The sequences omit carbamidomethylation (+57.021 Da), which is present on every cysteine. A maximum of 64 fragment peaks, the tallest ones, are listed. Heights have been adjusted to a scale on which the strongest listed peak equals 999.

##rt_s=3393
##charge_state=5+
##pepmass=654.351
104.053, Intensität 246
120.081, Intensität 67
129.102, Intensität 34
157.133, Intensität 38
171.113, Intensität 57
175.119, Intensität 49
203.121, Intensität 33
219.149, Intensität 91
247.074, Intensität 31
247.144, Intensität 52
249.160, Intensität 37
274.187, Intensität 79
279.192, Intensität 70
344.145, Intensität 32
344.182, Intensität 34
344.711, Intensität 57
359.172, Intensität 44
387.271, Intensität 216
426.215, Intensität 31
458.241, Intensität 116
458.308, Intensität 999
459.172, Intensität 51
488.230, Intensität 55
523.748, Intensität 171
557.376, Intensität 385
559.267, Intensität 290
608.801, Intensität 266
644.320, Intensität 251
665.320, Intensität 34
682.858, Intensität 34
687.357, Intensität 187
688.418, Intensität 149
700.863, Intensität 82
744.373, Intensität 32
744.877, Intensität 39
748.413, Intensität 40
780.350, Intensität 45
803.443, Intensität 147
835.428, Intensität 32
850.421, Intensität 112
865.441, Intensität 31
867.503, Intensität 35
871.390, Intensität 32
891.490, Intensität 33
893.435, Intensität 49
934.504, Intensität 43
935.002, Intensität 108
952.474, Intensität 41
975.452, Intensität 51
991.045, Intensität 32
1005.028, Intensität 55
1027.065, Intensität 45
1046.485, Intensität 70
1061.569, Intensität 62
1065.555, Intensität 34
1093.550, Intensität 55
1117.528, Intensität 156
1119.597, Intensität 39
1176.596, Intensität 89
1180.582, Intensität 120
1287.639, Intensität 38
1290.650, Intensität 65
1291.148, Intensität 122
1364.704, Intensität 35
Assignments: 175.12 -> y1 +R, 274.19 -> y2 +V, 387.27 -> y3 +I, 458.31 -> y4 +A, 557.38 -> y5 +V, 279.19 -> y5 2+, 688.42 -> y6 +M, 344.71 -> y6 2+, 803.44 -> y7 +D, 934.50 -> y17 2+, 991.05 -> y18 2+ +L, 247.14 -> b2 +VF, 975.45 -> b9, 488.23 -> b9 2+, 1046.49 -> b10 +A, 523.75 -> b10 2+, 1117.53 -> b11 +A, 559.27 -> b11 2+, 608.80 -> b12 2+ +V, 1287.64 -> b13 +A, 644.32 -> b13 2+, 700.86 -> b14 2+ +L, 744.37 -> b15 2+ +S, 1005.03 -> b20 2+, 1061.57 -> b21 2+ +L, 1176.60 -> b23 2+ +DD, 1290.65 -> b25 2+ +LD, 835.43 -> b17-H2O 2+, 219.15 -> a2, 171.11 -> internal AV, 247.07 -> internal DM, 344.15 -> internal LDD, 459.17 -> internal DDLD, 104.05 -> M immonium, 120.08 -> F immonium, 744.88 -> b15 2+ 13C, 1291.15 -> b25 2+ 13C
Sequence: VFAARDDEAAAVALSSLIHALDDLDMVAIVR
Certainty: 99%
Other possibilities: nothing close
Mods: none | Chemical formula: C143H235N39O46S | Theoretical neutral mass: 3266.6969 Da | Source protein: X-ray repair cross-complementing protein 5 (XRCC5, P13010) | Organism: Homo sapiens | Order not shown by the fragments: V1-F2, A3-A9, S16-A20

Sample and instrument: Species: Homo sapiens. The protein sample was treated with trypsin for digestion. Dissociation method: HCD.